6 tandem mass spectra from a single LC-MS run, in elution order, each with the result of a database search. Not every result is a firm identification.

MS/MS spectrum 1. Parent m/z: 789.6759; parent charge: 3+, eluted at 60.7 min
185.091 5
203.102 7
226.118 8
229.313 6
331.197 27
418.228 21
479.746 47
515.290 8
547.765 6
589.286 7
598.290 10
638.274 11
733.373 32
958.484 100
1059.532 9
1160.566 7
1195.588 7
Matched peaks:
- 331.20: y3
- 418.23: y4
- 733.37: y7
- 958.48: y9
- 479.75: y9++
- 1059.53: y10
- 515.29: b4
- 185.09: internal-SP
- 203.10: internal-TT
- 226.12: internal-PQ
Leading candidate: KRTES[Phospho]EAS[Phospho]GTTTPQSEVSPSK, less likely or KRTES[Phospho]EASGT[Phospho]TTPQSEVSPSK, less likely or KRTESEAS[Phospho]GT[Phospho]TTPQSEVSPSK, less likely or KRT[Phospho]ESEAS[Phospho]GTTTPQSEVSPSK, less likely

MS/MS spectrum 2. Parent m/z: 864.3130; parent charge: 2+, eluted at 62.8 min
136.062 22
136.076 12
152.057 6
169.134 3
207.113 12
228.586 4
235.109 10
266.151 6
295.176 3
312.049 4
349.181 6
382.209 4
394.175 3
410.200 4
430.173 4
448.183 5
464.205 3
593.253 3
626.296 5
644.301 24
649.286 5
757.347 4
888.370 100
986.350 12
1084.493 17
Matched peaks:
- 349.18: y3
- 464.21: y4
- 593.25: y5
- 986.35: y8
- 235.11: b2
- 888.37: y8-H3PO4
- 1084.49: y10-H3PO4
- 448.18: b5-H3PO4
- 644.30: b7-H3PO4
- 207.11: a2
- 136.08: imm. Y
Leading candidate: YASGS[Phospho]PVPS[Phospho]EEDSSR, more likely than not or YAS[Phospho]GSPVPS[Phospho]EEDSSR, less likely
Protein: AO13 ankyrin (unc-44, Q17343) | Protein's organism: Caenorhabditis elegans

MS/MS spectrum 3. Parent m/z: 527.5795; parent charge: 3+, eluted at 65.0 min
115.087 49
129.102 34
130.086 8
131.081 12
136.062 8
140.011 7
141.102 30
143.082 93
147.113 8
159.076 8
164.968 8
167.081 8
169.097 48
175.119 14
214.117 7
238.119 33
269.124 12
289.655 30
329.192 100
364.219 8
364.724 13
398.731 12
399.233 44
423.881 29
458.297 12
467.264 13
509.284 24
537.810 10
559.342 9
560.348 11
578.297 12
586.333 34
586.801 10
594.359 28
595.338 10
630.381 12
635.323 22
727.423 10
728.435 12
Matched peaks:
- 175.12: y1
- 329.19: y3
- 143.08: b2
- 214.12: b3
- 509.28: y5-H3PO4
- 586.80: y11-H3PO4++
- 635.32: y12-H3PO4++
- 115.09: a2
- 594.36: internal-PPASLK
Leading candidate: AAAPPASLKS[Phospho]PT[Phospho]PGR, more likely than not or AAAPPAS[Phospho]LKSPT[Phospho]PGR, less likely or AAAPPAS[Phospho]LKS[Phospho]PTPGR, less likely
Protein: Calponin-like protein OV9M (clik-1, Q23050) | Protein's organism: Caenorhabditis elegans

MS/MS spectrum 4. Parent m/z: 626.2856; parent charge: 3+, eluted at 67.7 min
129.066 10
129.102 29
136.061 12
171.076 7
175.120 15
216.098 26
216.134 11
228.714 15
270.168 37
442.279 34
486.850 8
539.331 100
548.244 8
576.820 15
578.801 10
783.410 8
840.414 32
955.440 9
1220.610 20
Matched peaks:
- 175.12: y1
- 442.28: y4
- 539.33: y5
- 270.17: y5++
- 783.41: y7
- 840.41: y8
- 955.44: y9
- 216.10: b2
- 1220.61: y12-H3PO4
- 216.13: internal-SK
Leading candidate: TNSKQPS[Phospho]VDGDEPPAVR, more likely than not or TNS[Phospho]KQPSVDGDEPPAVR, less likely

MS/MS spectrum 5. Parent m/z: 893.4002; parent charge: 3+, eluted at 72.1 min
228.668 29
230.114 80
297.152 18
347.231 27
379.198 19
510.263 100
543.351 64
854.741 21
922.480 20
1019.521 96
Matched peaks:
- 347.23: y3
- 543.35: y5
- 1019.52: y9
- 510.26: y9++
- 230.11: b2
Leading candidate: TQQSDKDAS[Phospho]VSETTTPPTT[Phospho]PVTVK, less likely or TQQS[Phospho]DKDASVSETTTPPTT[Phospho]PVTVK, less likely or TQQSDKDASVS[Phospho]ETTTPPTT[Phospho]PVTVK, less likely or TQQSDKDASVSET[Phospho]TTPPTT[Phospho]PVTVK, less likely

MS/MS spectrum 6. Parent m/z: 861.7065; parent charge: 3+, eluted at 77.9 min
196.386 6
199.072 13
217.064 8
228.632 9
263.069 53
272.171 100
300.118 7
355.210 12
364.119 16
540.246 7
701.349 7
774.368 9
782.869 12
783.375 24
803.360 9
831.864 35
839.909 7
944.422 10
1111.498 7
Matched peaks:
- 272.17: y2
- 831.86: y14++
- 263.07: b2
- 364.12: b3
- 355.21: y3-H3PO4
- 782.87: y14-H3PO4++
- 944.42: y16-NH3++
- 199.07: b2-CH4SO
- 300.12: b3-CH4SO
Leading candidate: M[Oxidation]DTSEVELPNDNVNEQGNKT[Phospho]PR, about even

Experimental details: The sample derives from Caenorhabditis elegans. Sample details: material: whole animals, neuronal proteins labelled by TurboID; genotype: pkc-1(nj3) loss of function; pan-neuronal TurboID; time: young adult; extract: streptavidin-enriched proteins, phosphopeptides. Protease used: trypsin. Acquired on Q Exactive HF with HCD.